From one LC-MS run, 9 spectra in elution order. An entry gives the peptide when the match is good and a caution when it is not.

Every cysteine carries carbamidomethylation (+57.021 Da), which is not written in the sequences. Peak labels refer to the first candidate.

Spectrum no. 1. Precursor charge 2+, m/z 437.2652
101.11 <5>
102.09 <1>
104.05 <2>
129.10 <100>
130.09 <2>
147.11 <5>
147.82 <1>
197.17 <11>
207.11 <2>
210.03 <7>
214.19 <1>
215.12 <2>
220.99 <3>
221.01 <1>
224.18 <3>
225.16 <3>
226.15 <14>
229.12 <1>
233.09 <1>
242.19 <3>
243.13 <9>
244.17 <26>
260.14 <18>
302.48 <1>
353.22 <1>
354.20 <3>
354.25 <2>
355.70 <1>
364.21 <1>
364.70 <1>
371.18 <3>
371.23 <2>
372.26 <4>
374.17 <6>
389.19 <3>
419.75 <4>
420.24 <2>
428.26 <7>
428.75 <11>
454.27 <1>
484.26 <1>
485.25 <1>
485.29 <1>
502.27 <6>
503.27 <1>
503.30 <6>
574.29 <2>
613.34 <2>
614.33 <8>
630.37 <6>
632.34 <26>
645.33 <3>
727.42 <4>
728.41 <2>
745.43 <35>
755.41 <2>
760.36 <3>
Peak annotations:
| m/z | ion |
|---|---|
| 147.11 | y1 |
| 244.17 | y2 |
| 372.26 | y3 |
| 503.30 | y4 |
| 632.34 | y5 |
| 745.43 | y6 |
| 242.19 | b2 |
| 371.23 | b3 |
| 502.27 | b4 |
| 630.37 | b5 |
| 727.42 | b6 |
| 364.21 | b6++ |
| 129.10 | y1-H2O |
| 130.09 | y1-NH3 |
| 226.15 | y2-H2O |
| 354.25 | y3-H2O |
| 485.29 | y4-H2O |
| 614.33 | y5-H2O |
| 728.41 | y6-NH3 |
| 364.70 | y6-NH3++ |
| 224.18 | b2-H2O |
| 225.16 | b2-NH3 |
| 353.22 | b3-H2O |
| 354.20 | b3-NH3 |
| 484.26 | b4-H2O |
| 485.25 | b4-NH3 |
| 613.34 | b5-NH3 |
| 355.70 | b6-NH3++ |
| 101.11 | a1 |
| 214.19 | a2 |
| 428.26 | p-H2O++ |
| 428.75 | p-NH3++ |
| 243.13 | int(LE) |
| 260.14 | int(MK) |
| 371.18 | int(EMK-H2O) |
| 374.17 | int(LEM) |
| 389.19 | int(EMK) |
| 104.05 | M immonium |
Interpretation: KLEMKPK
P(correct): 99%

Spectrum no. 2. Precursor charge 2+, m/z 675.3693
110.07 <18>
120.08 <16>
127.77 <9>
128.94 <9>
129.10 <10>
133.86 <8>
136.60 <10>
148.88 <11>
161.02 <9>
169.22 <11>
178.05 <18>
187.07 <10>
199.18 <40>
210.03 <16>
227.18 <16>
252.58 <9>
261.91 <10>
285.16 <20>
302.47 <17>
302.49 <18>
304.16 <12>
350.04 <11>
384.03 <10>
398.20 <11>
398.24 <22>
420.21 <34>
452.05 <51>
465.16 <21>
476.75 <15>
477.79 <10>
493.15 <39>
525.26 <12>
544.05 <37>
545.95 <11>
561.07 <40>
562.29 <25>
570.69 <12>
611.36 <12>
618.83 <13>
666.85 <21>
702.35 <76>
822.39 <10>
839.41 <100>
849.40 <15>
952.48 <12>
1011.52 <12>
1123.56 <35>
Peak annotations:
| m/z | ion |
|---|---|
| 702.35 | y7 |
| 839.41 | y8 |
| 420.21 | y8++ |
| 476.75 | y9++ |
| 1123.56 | y11 |
| 562.29 | y11++ |
| 618.83 | y12++ |
| 227.18 | b2 |
| 398.24 | b4 |
| 525.26 | y10-NH3++ |
| 199.18 | a2 |
| 666.85 | p-NH3++ |
| 285.16 | int(IGN) |
| 110.07 | H immonium |
Interpretation: LIGNIHGNEVAGR
P(correct): 90%

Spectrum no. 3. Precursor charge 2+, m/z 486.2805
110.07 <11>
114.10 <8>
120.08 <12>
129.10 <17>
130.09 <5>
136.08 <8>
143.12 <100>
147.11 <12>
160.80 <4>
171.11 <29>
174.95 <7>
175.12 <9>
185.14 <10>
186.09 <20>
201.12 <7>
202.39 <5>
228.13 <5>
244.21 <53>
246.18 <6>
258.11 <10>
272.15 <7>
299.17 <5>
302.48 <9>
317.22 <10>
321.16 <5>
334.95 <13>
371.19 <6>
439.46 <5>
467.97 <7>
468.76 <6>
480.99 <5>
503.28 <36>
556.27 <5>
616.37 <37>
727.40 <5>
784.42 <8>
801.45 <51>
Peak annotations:
| m/z | ion |
|---|---|
| 147.11 | y1 |
| 246.18 | y2 |
| 317.22 | y3 |
| 503.28 | y5 |
| 616.37 | y6 |
| 801.45 | y8 |
| 171.11 | b2 |
| 228.13 | b3 |
| 129.10 | y1-H2O |
| 130.09 | y1-NH3 |
| 727.40 | y7-NH3 |
| 784.42 | y8-NH3 |
| 143.12 | a2 |
| 186.09 | int(GQ) |
| 258.11 | int(GEA) |
| 299.17 | int(LGQ) |
| 371.19 | int(LGEA) |
Interpretation: GLGQLGEAVK
P(correct): 99%

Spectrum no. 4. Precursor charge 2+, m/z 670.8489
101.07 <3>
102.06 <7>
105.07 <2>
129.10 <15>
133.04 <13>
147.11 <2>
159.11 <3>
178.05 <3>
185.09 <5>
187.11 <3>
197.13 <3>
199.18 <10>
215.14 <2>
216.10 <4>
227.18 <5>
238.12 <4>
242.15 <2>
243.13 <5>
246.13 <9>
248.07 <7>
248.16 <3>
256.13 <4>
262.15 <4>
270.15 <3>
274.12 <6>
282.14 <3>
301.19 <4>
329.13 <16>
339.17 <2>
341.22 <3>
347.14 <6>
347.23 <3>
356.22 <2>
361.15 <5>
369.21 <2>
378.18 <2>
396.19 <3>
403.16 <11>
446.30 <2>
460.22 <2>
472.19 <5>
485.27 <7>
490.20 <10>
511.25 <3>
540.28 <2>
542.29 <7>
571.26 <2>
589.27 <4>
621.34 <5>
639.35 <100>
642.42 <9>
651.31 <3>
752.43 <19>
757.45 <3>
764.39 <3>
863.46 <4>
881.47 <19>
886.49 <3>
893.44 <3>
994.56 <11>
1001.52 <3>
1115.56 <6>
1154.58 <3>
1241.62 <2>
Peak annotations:
| m/z | ion |
|---|---|
| 147.11 | y1 |
| 301.19 | y3 |
| 485.27 | y5 |
| 542.29 | y6 |
| 639.35 | y7 |
| 752.43 | y8 |
| 881.47 | y9 |
| 994.56 | y10 |
| 1154.58 | y11 |
| 1241.62 | y12 |
| 187.11 | b2 |
| 347.14 | b3 |
| 460.22 | b4 |
| 589.27 | b5 |
| 129.10 | y1-H2O |
| 621.34 | y7-H2O |
| 863.46 | y9-H2O |
| 329.13 | b3-H2O |
| 571.26 | b5-H2O |
| 159.11 | a2 |
| 185.09 | int(PS) |
| 215.14 | int(LE-CO) |
| 243.13 | int(LE) |
| 246.13 | int(CL-CO) |
| 248.07 | int(SC) |
| 274.12 | int(CL) |
| 339.17 | int(PGPS) |
| 356.22 | int(LEI) |
| 361.15 | int(SCL) |
| 396.19 | int(PGPSG) |
| 403.16 | int(CLE) |
| 490.20 | int(SCLE) |
| 102.06 | E immonium |
| 133.04 | C(cam) immonium |
Interpretation: VSCLEIPGPSGPK
P(correct): 99%

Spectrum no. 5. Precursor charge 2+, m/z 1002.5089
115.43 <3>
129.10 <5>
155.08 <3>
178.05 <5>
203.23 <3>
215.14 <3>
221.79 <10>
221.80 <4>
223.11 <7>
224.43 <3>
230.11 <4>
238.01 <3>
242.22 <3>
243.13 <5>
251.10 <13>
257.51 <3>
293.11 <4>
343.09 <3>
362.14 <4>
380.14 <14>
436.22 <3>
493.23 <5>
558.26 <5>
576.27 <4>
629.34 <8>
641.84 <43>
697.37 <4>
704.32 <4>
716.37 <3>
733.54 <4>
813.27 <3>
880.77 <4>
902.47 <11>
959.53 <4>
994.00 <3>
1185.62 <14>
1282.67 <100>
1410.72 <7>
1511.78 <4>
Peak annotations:
| m/z | ion |
|---|---|
| 1282.67 | y11 |
| 641.84 | y11++ |
| 1511.78 | y13 |
| 129.10 | y1-H2O |
| 697.37 | y12-NH3++ |
| 362.14 | b3-NH3 |
| 994.00 | p-NH3++ |
| 243.13 | int(LE) |
Interpretation: SQYNTKLFNGDLETFVK
P(correct): 60%

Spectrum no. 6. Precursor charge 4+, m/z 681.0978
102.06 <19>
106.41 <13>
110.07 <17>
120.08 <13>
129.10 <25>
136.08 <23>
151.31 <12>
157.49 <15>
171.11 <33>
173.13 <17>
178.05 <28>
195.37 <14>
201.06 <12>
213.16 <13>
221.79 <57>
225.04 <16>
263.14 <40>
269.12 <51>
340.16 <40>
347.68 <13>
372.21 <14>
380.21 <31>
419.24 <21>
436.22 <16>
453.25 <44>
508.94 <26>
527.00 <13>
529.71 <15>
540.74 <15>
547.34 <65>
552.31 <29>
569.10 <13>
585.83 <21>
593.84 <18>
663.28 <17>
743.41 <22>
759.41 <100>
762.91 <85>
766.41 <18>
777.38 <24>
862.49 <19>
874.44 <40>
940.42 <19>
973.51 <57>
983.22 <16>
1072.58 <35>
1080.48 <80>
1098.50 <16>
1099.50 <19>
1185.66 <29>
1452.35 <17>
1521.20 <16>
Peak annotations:
| m/z | ion |
|---|---|
| 973.51 | y8 |
| 759.41 | b7 |
| 129.10 | y1-H2O |
| 102.06 | E immonium |
| 120.08 | F immonium |
Interpretation: VDVINFAQNKAM(ox)KCLQNENLIDK
P(correct): 50%

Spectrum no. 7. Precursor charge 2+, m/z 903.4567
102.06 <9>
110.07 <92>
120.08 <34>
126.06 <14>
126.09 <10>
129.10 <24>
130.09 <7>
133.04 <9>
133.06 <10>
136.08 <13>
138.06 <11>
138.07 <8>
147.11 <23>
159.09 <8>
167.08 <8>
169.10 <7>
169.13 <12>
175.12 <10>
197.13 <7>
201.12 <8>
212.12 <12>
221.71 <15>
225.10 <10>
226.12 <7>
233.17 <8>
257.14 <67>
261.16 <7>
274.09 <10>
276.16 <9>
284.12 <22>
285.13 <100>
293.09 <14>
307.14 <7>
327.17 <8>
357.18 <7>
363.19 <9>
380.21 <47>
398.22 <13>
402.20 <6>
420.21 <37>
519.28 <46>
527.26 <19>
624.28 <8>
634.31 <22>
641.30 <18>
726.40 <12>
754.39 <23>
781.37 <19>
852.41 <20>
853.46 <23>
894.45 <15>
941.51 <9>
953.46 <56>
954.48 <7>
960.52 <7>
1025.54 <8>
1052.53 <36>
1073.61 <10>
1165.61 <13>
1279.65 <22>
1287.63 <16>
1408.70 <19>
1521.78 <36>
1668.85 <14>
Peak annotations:
| m/z | ion |
|---|---|
| 147.11 | y1 |
| 276.16 | y2 |
| 363.19 | y3 |
| 420.21 | y4 |
| 519.28 | y5 |
| 634.31 | y6 |
| 781.37 | y7 |
| 852.41 | y8 |
| 953.46 | y9 |
| 1052.53 | y10 |
| 1165.61 | y11 |
| 1279.65 | y12 |
| 1408.70 | y13 |
| 1521.78 | y14 |
| 1668.85 | y15 |
| 285.13 | b2 |
| 398.22 | b3 |
| 527.26 | b4 |
| 641.30 | b5 |
| 754.39 | b6 |
| 853.46 | b7 |
| 1025.54 | b9 |
| 1287.63 | b11 |
| 129.10 | y1-H2O |
| 130.09 | y1-NH3 |
| 402.20 | y4-H2O |
| 380.21 | b3-H2O |
| 624.28 | b5-NH3 |
| 257.14 | a2 |
| 726.40 | a6 |
| 894.45 | p-H2O++ |
| 201.12 | int(VT) |
| 233.17 | int(FL-CO) |
| 261.16 | int(FL) |
| 357.18 | int(LEN) |
| 102.06 | E immonium |
| 110.07 | H immonium |
| 120.08 | F immonium |
Interpretation: HFLENLVTAFDVGSEK
P(correct): 99%

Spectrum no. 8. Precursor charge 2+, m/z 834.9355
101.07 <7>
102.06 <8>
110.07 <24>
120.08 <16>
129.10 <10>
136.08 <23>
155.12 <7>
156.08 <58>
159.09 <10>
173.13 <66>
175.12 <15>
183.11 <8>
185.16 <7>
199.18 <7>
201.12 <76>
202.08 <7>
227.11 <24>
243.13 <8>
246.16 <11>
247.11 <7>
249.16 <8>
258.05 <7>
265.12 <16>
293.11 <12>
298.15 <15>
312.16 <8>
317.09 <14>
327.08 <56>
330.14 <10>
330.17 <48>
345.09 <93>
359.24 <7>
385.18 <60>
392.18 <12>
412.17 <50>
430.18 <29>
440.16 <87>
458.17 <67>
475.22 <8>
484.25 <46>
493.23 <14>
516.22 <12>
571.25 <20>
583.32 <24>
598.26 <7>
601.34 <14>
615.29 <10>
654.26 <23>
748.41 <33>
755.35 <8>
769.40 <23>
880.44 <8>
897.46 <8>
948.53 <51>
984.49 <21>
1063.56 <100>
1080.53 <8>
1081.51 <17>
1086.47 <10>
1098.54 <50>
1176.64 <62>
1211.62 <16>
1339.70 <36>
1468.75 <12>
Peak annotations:
| m/z | ion |
|---|---|
| 175.12 | y1 |
| 246.16 | y2 |
| 359.24 | y3 |
| 601.34 | y5 |
| 748.41 | y6 |
| 948.53 | y8 |
| 1063.56 | y9 |
| 1176.64 | y10 |
| 1339.70 | y11 |
| 1468.75 | y12 |
| 201.12 | b2 |
| 330.17 | b3 |
| 493.23 | b4 |
| 183.11 | b2-H2O |
| 312.16 | b3-H2O |
| 475.22 | b4-H2O |
| 173.13 | a2 |
| 392.18 | int(YLD) |
| 101.07 | Q immonium |
| 102.06 | E immonium |
| 120.08 | F immonium |
| 136.08 | Y immonium |
Interpretation: SLEYLDLSFNQIAR
P(correct): 99%

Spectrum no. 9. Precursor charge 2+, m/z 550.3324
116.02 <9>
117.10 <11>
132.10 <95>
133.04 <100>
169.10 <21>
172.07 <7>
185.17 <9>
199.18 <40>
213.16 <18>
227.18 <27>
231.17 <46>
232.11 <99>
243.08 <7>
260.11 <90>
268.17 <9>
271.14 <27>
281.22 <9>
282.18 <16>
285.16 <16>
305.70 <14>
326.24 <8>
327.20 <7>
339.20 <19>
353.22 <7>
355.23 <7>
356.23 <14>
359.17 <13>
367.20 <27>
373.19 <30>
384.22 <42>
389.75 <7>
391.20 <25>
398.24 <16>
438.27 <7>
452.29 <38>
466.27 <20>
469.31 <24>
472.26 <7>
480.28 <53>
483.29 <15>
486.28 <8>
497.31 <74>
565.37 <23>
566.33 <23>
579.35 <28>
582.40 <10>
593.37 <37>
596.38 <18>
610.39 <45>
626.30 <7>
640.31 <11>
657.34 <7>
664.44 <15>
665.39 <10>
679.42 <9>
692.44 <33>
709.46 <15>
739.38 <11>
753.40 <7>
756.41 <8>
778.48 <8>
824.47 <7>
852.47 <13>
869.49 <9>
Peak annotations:
| m/z | ion |
|---|---|
| 132.10 | y1 |
| 169.10 | b2-NH3 |
| 497.31 | b5-NH3 |
| 610.39 | b6-NH3 |
| 305.70 | b6-NH3++ |
Interpretation: GKKLSLPM(ox)PI
P(correct): 50%

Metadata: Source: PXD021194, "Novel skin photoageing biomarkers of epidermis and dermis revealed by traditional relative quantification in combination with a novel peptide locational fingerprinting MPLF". The sample comes from Homo sapiens. Enzyme used for proteolysis: trypsin. What were the spectra measured on? Q Exactive.